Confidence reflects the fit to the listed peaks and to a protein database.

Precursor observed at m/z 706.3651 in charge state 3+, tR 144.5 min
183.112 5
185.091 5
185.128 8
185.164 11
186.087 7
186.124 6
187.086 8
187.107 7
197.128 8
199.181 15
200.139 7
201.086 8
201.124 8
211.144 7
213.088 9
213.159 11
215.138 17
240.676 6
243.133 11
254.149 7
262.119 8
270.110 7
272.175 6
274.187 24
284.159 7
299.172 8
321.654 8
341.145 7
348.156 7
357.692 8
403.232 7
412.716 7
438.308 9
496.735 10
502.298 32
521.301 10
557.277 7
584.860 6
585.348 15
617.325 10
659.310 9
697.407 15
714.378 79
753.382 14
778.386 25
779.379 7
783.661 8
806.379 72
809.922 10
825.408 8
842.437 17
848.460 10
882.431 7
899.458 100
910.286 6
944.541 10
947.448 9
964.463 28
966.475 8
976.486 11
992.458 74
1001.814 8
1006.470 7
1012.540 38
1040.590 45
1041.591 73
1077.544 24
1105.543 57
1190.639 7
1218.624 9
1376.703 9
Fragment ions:
ion	m/z
y2	274.19
y3	403.23
y4	502.30
y5	617.33
y6	714.38
y6 2+	357.69
y7	842.44
y8	899.46
y9	1012.54
b6	659.31
b7	806.38
b8	992.46
b8 2+	496.74
b9	1105.54
b10	1218.62
y7-NH3	825.41
y7-H2O 2+	412.72
y8-NH3	882.43
a7	778.39
a8	964.46
a9	1077.54
int(PD-CO)	185.09
int(GQ)	186.09
int(PD)	213.09
int(IGQ)	299.17
int(QPD)	341.15
Match: RATNESFWLIGQPDVEVR (99%)
Elemental formula: C94H145N27O29
Monoisotopic mass: 2116.0702 Da
Matched intensity: 58%
Bonds covered: 11 of 17
Protein: site-specific DNA-methyltransferase (adenine-specific) (CT1729, Q8KBQ5)
Taxon: Chlorobaculum tepidum
Order taken from the database: R1-S6, V17-R18

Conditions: The sample material stems from Chlorobaculum tepidum TLS. Sample details: material: whole cell lysate; time: 20 hours post incubation. The sample was digested using trypsin. For these spectra the fragmentation method was HCD.